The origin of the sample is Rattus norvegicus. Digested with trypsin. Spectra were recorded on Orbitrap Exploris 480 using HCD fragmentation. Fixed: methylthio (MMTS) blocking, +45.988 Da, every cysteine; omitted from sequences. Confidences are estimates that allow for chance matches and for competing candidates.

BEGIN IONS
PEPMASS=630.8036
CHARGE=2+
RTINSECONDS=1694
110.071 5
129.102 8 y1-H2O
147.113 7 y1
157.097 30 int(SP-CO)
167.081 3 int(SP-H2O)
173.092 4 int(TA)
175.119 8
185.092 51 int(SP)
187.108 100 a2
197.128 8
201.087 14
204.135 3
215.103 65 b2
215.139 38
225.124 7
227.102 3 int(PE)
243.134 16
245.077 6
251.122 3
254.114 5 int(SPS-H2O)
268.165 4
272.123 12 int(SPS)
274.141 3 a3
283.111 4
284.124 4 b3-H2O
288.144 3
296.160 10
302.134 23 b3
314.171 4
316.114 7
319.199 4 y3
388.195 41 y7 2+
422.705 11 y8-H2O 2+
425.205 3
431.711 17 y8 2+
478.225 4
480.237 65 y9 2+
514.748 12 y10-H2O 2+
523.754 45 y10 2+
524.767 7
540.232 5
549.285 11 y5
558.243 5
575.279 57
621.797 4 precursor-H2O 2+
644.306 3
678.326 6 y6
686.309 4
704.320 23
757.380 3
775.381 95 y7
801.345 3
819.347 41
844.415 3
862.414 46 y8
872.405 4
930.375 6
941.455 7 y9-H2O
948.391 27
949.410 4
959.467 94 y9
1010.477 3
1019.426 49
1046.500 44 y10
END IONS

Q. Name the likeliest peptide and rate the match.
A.
#1 DVSPSPETETAK (almost certain, 99%)
Probably mixed in: ELAEDEPSTDR (2+), giving 175.119 [y1]; 243.134 [b2]; 314.171 [b3]; 478.225 [y4]; 558.243 [b5]; 575.279 [y5]; 704.320 [y6]; 819.347 [y7]; 948.391 [y8]; 1019.426 [y9]